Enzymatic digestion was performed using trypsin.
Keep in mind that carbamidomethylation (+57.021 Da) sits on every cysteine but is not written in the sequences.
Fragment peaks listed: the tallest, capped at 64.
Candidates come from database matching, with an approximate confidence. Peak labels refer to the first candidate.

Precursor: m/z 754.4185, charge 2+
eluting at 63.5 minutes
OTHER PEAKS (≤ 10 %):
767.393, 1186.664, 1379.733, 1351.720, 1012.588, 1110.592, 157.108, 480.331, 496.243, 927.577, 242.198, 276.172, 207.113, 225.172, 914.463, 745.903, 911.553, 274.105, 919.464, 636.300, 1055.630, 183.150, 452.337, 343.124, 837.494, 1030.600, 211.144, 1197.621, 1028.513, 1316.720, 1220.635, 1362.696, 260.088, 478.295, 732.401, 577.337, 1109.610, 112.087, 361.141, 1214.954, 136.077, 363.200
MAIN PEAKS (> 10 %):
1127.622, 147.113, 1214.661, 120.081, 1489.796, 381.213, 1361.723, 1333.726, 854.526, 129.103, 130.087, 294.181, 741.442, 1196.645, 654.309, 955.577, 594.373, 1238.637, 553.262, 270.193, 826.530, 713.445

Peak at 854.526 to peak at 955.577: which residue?
Gap: 101.051 | Match: threonine (T) | Residue mass: 101.048

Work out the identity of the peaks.
  147.113 y1+
  294.181 y2+
  381.213 y3+
  496.243 y4+
  553.262 y5+
  654.309 y6+
  767.393 y7+
  914.463 y8+
  1028.513 y9+
  1238.637 y11+
  1351.720 y12+
  270.193 b2+
  480.331 b4+
  594.373 b5+
  741.442 b6+
  854.526 b7+
  955.577 b8+
  478.295 b8++
  1012.588 b9+
  1127.622 b10+
  1214.661 b11+
  1361.723 b12+
  129.103 y1-H2O+
  130.087 y1-NH3+
  276.172 y2-H2O+
  363.200 y3-H2O+
  636.300 y6-H2O+
  1220.635 y11-H2O+
  1333.726 y12-H2O+
  837.494 b7-NH3+
  1109.610 b10-H2O+
  1110.592 b10-NH3+
  1196.645 b11-H2O+
  1197.621 b11-NH3+
  242.198 a2+
  452.337 a4+
  713.445 a6+
  826.530 a7+
  927.577 a8+
  1186.664 a11+
  745.903 precursor-NH3++
  183.150 int. LP-CO
  211.144 int. LP
  260.088 int. GDS
  274.105 int. TGD
  112.087 Imm-R-NH3
  120.081 Imm-F

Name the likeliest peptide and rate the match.
RLPLNFLTGDSFK - secure

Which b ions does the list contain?
b2, b4, b5, b6, b7, b8, b9, b10, b11 and b12.

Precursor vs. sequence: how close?
The computed m/z is 754.4170; the error is therefore +2.0 ppm.